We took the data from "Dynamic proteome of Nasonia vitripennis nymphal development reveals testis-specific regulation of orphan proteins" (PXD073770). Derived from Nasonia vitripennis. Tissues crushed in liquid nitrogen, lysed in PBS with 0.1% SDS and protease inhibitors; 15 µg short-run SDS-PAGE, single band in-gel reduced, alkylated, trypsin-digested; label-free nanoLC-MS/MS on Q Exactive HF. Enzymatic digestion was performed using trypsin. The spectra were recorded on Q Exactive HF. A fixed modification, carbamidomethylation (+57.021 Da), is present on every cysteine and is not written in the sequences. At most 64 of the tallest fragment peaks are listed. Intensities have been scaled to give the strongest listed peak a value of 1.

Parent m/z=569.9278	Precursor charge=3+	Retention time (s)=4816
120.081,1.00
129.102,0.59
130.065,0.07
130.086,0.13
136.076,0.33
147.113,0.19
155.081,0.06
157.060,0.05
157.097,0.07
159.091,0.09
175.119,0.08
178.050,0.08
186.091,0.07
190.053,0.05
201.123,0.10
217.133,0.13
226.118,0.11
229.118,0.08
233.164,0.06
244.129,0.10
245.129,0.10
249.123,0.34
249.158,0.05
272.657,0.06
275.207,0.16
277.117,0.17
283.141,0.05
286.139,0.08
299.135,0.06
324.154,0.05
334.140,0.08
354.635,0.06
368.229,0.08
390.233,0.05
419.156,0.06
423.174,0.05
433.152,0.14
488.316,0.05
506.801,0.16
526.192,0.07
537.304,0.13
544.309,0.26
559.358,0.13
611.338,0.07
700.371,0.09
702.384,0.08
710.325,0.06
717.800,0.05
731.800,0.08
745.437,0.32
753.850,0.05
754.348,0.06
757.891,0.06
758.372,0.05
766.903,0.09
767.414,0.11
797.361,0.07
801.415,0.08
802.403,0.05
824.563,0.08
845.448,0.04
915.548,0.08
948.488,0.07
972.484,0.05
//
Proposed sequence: NSSYFVEWIPSNVK with a calcium ion in place of two protons (+37.947 Da); the site is not settled - tentative, 40%
Fragment ions:
mz,ion
120.081,imm(F)
129.102,y1-H2O
130.086,y1-NH3
136.076,imm(Y)
147.113,y1
159.091,imm(W)
272.657,y5^2
299.135,internal PSN
544.309,y5
710.325,y11^2
753.850,y12^2
754.348,y12^2 iso1
797.361,y13^2